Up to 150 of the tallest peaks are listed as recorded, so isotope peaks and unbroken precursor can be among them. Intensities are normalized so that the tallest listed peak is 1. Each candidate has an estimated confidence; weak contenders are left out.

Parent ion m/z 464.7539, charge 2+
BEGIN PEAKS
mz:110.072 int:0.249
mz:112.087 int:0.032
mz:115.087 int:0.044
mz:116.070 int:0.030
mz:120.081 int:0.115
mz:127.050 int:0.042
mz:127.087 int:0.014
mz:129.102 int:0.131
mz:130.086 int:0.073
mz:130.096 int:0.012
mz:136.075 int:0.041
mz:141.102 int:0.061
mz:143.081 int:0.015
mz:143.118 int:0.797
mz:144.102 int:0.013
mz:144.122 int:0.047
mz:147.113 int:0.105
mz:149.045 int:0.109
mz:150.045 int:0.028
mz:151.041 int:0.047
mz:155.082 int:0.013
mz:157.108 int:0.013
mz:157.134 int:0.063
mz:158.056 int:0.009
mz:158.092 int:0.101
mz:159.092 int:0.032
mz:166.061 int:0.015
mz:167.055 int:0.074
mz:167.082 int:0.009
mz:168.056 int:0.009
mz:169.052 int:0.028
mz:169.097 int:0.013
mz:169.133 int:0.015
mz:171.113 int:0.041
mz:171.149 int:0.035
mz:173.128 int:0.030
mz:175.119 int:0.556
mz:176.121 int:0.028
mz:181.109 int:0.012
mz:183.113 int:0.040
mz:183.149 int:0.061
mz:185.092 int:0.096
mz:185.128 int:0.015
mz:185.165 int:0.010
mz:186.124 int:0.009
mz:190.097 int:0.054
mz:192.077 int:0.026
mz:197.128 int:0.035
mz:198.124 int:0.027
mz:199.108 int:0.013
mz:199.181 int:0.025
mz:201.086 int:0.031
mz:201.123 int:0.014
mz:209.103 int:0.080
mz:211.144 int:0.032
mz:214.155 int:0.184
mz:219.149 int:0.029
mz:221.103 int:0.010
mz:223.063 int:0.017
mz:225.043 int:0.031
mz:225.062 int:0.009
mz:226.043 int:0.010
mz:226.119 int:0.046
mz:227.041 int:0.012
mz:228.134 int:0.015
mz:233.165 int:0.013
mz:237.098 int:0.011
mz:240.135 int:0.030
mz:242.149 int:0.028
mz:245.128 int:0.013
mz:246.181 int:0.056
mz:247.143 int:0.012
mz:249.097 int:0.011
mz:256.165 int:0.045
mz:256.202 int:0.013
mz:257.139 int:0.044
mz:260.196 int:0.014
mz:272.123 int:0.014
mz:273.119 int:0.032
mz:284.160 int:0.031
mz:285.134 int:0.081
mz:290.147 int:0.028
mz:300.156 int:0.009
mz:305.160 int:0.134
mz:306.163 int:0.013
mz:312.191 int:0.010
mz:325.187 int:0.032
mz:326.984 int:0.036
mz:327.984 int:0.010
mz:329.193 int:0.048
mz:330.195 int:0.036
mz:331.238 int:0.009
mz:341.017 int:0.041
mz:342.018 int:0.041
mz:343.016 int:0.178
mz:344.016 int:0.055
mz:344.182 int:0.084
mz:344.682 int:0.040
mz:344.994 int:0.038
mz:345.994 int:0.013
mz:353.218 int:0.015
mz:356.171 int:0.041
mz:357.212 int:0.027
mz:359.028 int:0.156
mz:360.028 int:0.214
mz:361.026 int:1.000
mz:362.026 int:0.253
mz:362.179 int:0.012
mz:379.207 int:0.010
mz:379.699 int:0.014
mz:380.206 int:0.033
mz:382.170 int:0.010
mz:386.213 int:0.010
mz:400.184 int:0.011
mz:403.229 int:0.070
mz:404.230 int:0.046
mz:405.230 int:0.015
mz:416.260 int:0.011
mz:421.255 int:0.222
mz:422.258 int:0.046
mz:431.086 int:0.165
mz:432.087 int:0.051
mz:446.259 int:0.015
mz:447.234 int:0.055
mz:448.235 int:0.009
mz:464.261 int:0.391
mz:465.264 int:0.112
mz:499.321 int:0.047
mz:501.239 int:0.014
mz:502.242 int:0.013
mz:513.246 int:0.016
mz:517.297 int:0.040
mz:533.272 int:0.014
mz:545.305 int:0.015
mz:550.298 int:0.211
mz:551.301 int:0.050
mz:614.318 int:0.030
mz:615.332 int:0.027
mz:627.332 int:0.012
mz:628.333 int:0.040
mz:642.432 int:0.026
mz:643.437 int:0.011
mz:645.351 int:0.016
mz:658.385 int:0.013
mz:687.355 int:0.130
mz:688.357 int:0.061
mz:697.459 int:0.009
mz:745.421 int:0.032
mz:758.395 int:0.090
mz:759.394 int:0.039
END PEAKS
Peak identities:
y_1: 175.119
y_2: 290.147
y_3: 403.229
y_4: 550.298
y_5: 687.355
y_5^2+: 344.182
y_6: 758.395
y_6^2+: 379.699
b_1: 171.113
b_2: 242.149
b_3: 379.207
y_1-H2O: 157.108
y_1-NH3: 158.092
y_2-NH3: 273.119
y_4-NH3: 533.272
a_1: 143.118
a_2: 214.155
internal AHF: 356.171
internal HFLD: 513.246
immonium H: 110.072
immonium R-NH3: 112.087
immonium F: 120.081
a_1 M+1: 144.122
y_1 M+1: 176.121
y_5^2+ M+1: 344.682
y_4 M+1: 551.301
y_5 M+1: 688.357
y_6 M+1: 759.394
Top candidate: (+57.02)-IAHFLDR
Estimated confidence: 85%
Cleavages seen: 6 of 6 | From protein: Eukaryotic translation initiation factor 3 subunit E (EIF3E, P60228) | Location: 10-16 | Protein's organism: Homo sapiens

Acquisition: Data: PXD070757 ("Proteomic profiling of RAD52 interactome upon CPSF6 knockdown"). Source species: Homo sapiens. Proteolysis was carried out with trypsin. Instrument used: Q Exactive. Fragmentation used: HCD.